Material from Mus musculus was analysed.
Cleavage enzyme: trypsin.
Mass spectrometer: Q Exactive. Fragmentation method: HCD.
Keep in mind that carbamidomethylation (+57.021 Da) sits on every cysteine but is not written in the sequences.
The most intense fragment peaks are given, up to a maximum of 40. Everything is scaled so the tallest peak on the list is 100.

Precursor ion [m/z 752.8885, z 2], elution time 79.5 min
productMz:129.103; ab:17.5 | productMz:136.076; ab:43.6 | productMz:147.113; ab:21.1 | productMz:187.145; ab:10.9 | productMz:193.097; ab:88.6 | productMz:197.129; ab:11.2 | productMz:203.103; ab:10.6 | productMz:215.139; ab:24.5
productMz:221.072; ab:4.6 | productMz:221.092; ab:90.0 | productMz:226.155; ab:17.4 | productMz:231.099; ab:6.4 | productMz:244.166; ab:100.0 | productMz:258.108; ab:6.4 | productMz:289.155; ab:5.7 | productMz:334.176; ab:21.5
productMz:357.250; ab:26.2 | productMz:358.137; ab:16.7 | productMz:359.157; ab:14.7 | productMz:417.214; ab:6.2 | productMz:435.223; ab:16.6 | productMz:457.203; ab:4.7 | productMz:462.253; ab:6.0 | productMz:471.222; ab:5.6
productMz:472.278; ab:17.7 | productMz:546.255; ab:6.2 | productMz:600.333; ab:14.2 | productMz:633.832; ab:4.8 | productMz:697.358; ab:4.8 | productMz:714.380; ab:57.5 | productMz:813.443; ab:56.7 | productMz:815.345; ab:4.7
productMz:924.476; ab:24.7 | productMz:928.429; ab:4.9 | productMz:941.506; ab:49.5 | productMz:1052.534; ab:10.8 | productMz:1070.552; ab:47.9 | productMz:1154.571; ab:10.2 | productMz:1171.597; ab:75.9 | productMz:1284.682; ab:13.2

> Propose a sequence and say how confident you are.
- GYLTEQVNQDLPK [high]

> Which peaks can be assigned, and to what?
129.103,y1-18
136.076,imm. Y
147.113,y1
187.145,internal LT-28
193.097,a2
197.129,internal LT-18
203.103,internal TE-28
215.139,internal LT
221.092,b2
226.155,y2-18
231.099,internal TE
244.166,y2
258.108,internal EQ
334.176,b3
357.250,y3
358.137,internal NQD
359.157,internal TEQ
417.214,b4-18
435.223,b4
457.203,internal VNQD
462.253,y8-18^2
471.222,internal EQVN
472.278,y4
546.255,b5-18
600.333,y5
697.358,y6-17
714.380,y6
813.443,y7
924.476,y8-17
941.506,y8
1052.534,y9-18
1070.552,y9
1154.571,y10-17
1171.597,y10
1284.682,y11

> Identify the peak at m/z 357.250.
m/z 357.250 is assigned as y3, that is, the last 3 residues (LPK), charge 1+.

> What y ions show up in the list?
y1, y2, y3, y4, y5, y6, y7, y8, y9, y10 and y11.